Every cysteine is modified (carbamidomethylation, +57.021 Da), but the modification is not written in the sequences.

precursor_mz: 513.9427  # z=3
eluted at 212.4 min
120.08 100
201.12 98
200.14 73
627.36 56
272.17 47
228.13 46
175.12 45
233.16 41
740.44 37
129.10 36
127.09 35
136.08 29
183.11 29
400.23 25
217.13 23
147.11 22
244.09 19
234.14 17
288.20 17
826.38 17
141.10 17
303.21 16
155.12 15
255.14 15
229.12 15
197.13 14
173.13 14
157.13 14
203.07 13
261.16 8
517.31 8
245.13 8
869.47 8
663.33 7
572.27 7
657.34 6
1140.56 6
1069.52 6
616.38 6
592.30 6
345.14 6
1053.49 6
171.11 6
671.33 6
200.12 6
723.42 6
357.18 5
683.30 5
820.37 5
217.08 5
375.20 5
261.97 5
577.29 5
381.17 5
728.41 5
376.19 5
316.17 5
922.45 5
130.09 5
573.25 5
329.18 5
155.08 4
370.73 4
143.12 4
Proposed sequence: NLTDQVEINLQPR
Conf.: 0.99
Chemical formula: C65H110N20O23
Theoretical neutral mass: 1538.8053 Da
Error: +0.6 ppm
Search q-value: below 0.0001
Source protein: Hyaluronan/mRNA-binding protein domain-containing protein (TRIADDRAFT_59408, B3S4Z8)
Protein positions: 339-351
Ions assigned: 175.12 y_1 | 200.14 a_2 | 228.13 b_2 | 255.14 y_2-17 | 272.17 y_2 | 329.18 b_3 | 345.14 internal TDQ | 370.73 y_6^2 | 400.23 y_3 | 572.27 b_5 | 627.36 y_5 | 671.33 b_6 | 723.42 y_6-17 | 740.44 y_6 | 869.47 y_7

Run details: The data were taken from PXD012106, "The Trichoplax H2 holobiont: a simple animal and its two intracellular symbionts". The sample comes from Trichoplax sp. H2. The sample: material: whole animals. Proteolysis: trypsin. MS2 spectra: HCD, acquired on Q Exactive.